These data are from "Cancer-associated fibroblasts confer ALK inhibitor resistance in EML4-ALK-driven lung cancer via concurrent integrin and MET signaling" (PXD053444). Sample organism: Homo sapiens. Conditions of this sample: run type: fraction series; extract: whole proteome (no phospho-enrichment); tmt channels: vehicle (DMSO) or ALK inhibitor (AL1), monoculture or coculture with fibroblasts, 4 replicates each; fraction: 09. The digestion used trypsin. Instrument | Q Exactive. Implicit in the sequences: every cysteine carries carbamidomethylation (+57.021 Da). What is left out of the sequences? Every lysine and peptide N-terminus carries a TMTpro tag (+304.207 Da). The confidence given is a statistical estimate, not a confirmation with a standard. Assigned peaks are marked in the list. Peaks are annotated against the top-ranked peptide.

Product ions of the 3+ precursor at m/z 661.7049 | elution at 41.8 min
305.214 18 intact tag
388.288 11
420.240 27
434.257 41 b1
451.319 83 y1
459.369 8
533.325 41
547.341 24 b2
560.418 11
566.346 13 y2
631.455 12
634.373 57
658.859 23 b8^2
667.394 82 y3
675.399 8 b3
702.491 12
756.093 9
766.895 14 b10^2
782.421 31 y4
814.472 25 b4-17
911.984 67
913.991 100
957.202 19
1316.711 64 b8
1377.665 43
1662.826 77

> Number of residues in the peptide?
11 residues long.

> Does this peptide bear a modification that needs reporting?
No, nothing to report.

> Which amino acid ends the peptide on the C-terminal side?
Residue: lysine (K).

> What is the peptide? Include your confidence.
EIQRLQEDTDK
Confidence: 0.99